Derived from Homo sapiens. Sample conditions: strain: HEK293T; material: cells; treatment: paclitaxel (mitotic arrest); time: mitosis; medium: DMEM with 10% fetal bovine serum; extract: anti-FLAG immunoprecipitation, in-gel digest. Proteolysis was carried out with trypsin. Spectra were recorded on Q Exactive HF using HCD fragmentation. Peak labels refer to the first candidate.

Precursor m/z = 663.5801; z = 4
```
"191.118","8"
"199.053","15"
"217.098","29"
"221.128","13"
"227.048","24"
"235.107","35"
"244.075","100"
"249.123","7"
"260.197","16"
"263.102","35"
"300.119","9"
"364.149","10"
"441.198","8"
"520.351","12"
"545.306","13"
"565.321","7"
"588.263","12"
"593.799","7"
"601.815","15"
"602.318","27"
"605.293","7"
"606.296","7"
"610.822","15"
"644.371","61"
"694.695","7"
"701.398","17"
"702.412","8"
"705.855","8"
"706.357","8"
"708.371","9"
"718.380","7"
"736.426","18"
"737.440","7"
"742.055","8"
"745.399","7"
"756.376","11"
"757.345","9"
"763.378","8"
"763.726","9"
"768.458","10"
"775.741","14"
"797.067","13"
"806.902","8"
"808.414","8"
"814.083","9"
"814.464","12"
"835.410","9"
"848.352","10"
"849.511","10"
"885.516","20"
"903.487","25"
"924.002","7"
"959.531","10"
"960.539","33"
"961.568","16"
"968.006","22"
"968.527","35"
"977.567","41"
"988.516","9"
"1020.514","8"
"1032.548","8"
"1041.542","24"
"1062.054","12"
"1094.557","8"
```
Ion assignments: 235.107 is a2+ | 263.102 is b2+ | 364.149 is b3+ | 602.318 is y4+ | 701.398 is y5+ | 763.378 is y19+++ | 797.067 is y20+++ | 835.410 is y21+++ | 885.516 is y7+ | 988.516 is y17-CH4SO++ | 1020.514 is y17++ | 1032.548 is y8+
Putative peptide: FDTTFESARPTQTHM[Oxidation]ALVQLE[Carbamidomethyl]R
Probability correct: 25%
Precursor neutral mass: 2650.291 Da